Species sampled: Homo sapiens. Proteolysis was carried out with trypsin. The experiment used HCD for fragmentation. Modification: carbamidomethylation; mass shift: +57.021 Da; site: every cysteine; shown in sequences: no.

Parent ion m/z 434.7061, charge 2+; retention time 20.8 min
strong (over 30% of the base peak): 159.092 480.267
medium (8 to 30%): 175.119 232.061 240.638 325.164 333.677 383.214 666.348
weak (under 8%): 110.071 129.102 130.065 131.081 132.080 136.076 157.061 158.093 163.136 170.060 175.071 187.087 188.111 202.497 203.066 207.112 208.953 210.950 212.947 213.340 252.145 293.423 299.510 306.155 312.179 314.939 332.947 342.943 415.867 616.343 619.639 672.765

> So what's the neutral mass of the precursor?
A neutral mass of 867.398 Da follows from (m/z − 1.00728) × 2.

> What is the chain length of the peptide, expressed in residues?
Residues: 7.

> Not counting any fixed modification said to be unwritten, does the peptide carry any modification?
No, none.

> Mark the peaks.
110.07 [H immonium], 158.09 [y1-NH3], 159.09 [W immonium], 175.07 [a2], 175.12 [y1], 203.07 [b2], 240.64 [y4²⁺], 306.16 [PAH internal], 312.18 [y2], 325.16 [y5-NH3²⁺], 333.68 [y5²⁺], 383.21 [y3], 480.27 [y4], 666.35 [y5]

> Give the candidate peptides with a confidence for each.
SDWPAHR
How sure: 0.98

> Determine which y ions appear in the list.
y1, y2, y3, y4 and y5.

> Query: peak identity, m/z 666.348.
m/z: 666.348 | Ion: y5 | Description: the last 5 residues (WPAHR), charge 1+

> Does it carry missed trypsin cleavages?
Zero.

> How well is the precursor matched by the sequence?
Referenced to the computed m/z of 434.7067, the error is -1.3 ppm.